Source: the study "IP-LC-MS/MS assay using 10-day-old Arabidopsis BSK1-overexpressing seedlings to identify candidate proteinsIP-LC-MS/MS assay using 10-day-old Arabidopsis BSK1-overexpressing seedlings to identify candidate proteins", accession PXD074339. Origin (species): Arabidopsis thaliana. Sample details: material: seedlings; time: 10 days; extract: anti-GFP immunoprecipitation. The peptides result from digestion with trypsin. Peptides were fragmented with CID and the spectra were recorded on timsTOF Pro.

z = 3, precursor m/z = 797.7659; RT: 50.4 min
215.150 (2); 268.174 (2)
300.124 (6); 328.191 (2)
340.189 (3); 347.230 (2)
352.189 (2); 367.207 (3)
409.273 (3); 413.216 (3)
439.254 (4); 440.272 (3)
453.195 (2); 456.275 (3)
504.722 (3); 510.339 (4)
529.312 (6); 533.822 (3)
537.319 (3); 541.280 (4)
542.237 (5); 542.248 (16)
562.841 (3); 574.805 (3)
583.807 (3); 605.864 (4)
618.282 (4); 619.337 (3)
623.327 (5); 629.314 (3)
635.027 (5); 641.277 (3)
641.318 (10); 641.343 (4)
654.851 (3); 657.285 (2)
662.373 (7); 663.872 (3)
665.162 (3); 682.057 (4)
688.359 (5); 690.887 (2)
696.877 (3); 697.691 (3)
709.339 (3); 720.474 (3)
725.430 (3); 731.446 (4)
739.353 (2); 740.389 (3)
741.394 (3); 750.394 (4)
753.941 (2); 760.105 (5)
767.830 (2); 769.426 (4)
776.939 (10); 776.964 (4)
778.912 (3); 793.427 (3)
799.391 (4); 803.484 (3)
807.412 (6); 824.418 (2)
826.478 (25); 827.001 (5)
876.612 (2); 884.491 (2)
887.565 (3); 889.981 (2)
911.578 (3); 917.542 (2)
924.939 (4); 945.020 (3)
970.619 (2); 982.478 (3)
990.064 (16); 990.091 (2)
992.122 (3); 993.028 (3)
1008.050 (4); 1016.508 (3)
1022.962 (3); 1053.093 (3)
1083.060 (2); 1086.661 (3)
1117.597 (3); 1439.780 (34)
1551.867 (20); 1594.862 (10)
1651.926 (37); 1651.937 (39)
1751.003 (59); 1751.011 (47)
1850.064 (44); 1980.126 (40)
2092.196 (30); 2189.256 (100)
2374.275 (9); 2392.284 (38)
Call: DSPLEVVVLNDSGGVKNASHLLK [0.90]
PTMs: none
Chemical formula: C104H175N29O35
Explained intensity: 48%
Backbone bonds with an ion: 11 of 22
Observed mass: 2390.276 Da
Residues whose order the peaks leave open: D1-S2, N10-D11, S12-G13, G14-S19, H20-K23
Fragment annotation: b3+ = 300.124; EVV internal = 328.191; PLE internal = 340.189; y4+ = 510.339; y10++ = 533.822; b5+ = 542.248; y12++ = 605.864; b6+ = 641.318; y13-NH3++ = 654.851; b7+ = 740.389; y15++ = 776.939; y16++ = 826.478; y19++ = 990.064; y14+ = 1439.780; y16+ = 1651.926; y17+ = 1751.003; y18+ = 1850.064; y20+ = 2092.196; y21+ = 2189.256